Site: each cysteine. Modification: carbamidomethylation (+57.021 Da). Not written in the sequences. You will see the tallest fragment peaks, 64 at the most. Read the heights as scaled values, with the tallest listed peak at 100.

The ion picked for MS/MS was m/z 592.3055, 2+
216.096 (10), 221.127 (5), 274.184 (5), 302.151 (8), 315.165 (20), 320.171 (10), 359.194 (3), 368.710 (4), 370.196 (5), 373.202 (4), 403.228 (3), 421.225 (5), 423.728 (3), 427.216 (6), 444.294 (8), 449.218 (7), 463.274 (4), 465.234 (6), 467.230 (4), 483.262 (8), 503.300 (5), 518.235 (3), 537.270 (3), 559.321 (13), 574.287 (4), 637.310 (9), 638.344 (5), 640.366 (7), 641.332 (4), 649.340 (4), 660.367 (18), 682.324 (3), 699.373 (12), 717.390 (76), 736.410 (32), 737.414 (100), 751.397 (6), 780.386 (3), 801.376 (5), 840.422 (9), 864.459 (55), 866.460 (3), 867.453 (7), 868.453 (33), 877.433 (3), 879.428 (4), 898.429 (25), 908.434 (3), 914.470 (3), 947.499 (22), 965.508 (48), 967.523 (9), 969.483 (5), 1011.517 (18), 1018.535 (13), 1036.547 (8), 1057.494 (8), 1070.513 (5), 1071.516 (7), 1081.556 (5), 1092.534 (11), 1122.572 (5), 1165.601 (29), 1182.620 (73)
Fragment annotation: y4 (444.294) | y5 +D (559.321) | y6 +T (660.367) | y7 +G (717.390) | y8 +F (864.459) | y9 +T (965.508) | y9^2 (483.262) | y10 +A (1036.547) | b4 (467.230) | y7-H2O (699.373) | y8-H2O^2 (423.728) | y9-H2O (947.499) | y10-H2O (1018.535) | b3-H2O (302.151) | b4-H2O (449.218)
Call: FATFGTDIVGR
Est. probability: 99%
Calculated monoisotopic mass: 1182.6033 Da
Precursor error: -5.8 ppm
Share of listed intensity explained: 36%
Source protein: Proline-specific endopeptidase (Fjoh_2556, A5FGU1)
Protein positions: 141-151
Organism: Flavobacterium johnsoniae

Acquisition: The biological source of the sample is Flavobacterium johnsoniae. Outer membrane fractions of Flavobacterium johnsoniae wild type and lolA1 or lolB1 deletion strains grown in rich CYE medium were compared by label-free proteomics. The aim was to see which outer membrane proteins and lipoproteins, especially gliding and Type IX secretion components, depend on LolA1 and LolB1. The protease used was trypsin. Instrument: timsTOF Pro.